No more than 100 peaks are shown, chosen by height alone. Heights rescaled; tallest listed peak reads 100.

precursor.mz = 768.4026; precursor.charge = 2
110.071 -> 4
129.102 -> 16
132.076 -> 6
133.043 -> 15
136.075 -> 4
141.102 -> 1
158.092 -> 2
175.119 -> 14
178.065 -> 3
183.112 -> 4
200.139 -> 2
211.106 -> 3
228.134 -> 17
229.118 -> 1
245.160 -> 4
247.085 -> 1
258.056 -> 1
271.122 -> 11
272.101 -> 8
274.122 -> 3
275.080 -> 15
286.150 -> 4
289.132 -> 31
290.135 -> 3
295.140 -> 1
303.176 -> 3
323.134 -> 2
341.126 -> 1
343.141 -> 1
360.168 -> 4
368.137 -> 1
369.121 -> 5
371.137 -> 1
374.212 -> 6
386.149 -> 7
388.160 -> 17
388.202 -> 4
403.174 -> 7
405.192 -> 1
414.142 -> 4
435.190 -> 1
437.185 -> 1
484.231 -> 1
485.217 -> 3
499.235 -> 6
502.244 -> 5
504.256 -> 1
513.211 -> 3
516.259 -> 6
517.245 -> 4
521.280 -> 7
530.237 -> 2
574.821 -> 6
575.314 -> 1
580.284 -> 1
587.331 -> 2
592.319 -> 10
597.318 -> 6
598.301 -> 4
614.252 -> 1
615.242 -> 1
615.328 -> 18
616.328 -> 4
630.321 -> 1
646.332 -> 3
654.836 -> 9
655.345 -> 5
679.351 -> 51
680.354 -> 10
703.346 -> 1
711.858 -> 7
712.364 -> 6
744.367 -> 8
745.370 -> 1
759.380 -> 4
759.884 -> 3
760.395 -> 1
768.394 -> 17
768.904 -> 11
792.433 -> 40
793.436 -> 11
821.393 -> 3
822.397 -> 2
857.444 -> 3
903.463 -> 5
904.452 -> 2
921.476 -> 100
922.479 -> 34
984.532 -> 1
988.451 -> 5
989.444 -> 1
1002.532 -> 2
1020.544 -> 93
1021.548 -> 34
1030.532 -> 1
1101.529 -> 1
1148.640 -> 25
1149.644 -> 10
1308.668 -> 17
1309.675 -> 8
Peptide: INC[Carbamidomethyl]KVEISAFAQR
Confidence in the match: confident
Elemental formula: C66H110N20O20S
Calculated mass: 1534.7926 Da
Bond coverage: 12 of 12
Residues whose order the peaks leave open: none
Marked peaks:
ion	m/z
imm. C(cam)	133.043
y1-NH3	158.092
y1	175.119
a2	200.139
b2-NH3	211.106
b2	228.134
VE internal	229.118
NC[Carbamidomethyl]-CO internal	247.085
NC[Carbamidomethyl] internal	275.080
y2-NH3	286.150
C[Carbamidomethyl]K internal	289.132
C[Carbamidomethyl]K internal iso1	290.135
y2	303.176
a3	360.168
b3-NH3	371.137
y3	374.212
b3	388.160
y7-NH3++	388.202
NC[Carbamidomethyl]K internal	403.174
b4-NH3	499.235
NC[Carbamidomethyl]KV internal	502.244
y4-NH3	504.256
b4	516.259
C[Carbamidomethyl]KVE internal	517.245
y4	521.280
y10++	574.821
y10++ iso1	575.314
a5	587.331
y5	592.319
b5-H2O	597.318
b5-NH3	598.301
b5	615.328
b5 iso1	616.328
y11-NH3++	646.332
y11++	654.836
y11++ iso1	655.345
y6	679.351
y6 iso1	680.354
y12-NH3++	703.346
y12++	711.858
y12++ iso1	712.364
b6	744.367
b6 iso1	745.370
precursor++	768.394
precursor++ iso1	768.904
y7	792.433
y7 iso1	793.436
b7	857.444
y8-H2O	903.463
y8-NH3	904.452
y8	921.476
y8 iso1	922.479
y9-H2O	1002.532
y9	1020.544
y9 iso1	1021.548
y10	1148.640
y10 iso1	1149.644
y11	1308.668
y11 iso1	1309.675

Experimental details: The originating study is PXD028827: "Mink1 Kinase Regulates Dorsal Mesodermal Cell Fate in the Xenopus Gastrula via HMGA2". Biological source: Xenopus tropicalis. The sample: material: whole embryo lysate, soluble fraction; genotype: mink1 crispant; treatment: Cas9 with mink1 sgRNA injection; time: stage 10. MS instrument: LTQ Orbitrap Elite.